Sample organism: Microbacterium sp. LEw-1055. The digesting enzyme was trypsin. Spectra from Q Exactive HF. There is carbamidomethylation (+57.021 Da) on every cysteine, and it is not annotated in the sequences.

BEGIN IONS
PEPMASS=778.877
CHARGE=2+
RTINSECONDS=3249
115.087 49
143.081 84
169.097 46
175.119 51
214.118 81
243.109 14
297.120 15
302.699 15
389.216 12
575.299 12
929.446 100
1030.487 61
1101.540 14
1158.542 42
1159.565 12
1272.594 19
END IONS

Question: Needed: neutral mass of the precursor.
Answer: 1555.739 Da, the result of (m/z minus 1.00728) times 2.

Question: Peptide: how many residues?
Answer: Length: 15 residues.

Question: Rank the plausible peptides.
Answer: AAAANGATPQEWVDR (99%)

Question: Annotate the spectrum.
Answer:
115.087 → a2
143.081 → b2
175.119 → y1
214.118 → b3
243.109 → int ANG
389.216 → y3
575.299 → y4
929.446 → y7
1030.487 → y8
1101.540 → y9
1158.542 → y10
1272.594 → y11

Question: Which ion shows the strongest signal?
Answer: The ion y7 gives the peak at m/z 929.446; it corresponds to the last 7 residues (PQEWVDR), charge 1+.

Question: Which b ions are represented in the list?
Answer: b2 and b3.

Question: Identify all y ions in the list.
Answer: y1, y3, y4, y7, y8, y9, y10 and y11.